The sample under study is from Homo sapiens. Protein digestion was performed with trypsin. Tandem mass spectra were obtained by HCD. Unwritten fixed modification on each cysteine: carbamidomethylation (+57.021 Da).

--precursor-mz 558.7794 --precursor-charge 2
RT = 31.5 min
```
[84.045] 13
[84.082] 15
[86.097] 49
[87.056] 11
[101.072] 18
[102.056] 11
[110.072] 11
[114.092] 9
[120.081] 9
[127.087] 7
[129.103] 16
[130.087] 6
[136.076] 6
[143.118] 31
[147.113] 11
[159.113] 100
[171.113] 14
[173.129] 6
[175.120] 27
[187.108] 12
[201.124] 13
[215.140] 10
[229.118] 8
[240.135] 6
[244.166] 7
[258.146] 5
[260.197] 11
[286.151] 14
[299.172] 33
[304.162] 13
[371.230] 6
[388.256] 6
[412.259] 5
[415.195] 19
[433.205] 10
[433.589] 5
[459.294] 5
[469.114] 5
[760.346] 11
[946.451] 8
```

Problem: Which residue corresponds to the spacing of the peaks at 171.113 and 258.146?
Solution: The gap amounts to 87.033; the matching residue is serine (S) at residue mass 87.032.

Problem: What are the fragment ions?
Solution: [(84.045, "imm E-H2O"), (84.082, "imm K-NH3"), (86.097, "imm L/I"), (87.056, "imm N"), (102.056, "imm E"), (129.103, "y1-H2O"), (130.087, "y1-NH3"), (143.118, "a2"), (147.113, "y1"), (171.113, "b2"), (240.135, "b3-H2O"), (244.166, "y2"), (258.146, "b3"), (760.346, "y7"), (946.451, "y9")]

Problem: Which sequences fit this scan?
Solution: GISVNEGDTPK (confidence 0.99)

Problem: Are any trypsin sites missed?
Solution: No missed sites.

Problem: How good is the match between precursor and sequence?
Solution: By calculation the m/z is 558.7802, which means an error of -1.4 ppm.

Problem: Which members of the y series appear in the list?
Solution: y1, y2, y7 and y9.

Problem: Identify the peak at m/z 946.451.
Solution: Peak at m/z 946.451, assigned y9: the last 9 residues (SVNEGDTPK), charge 1+.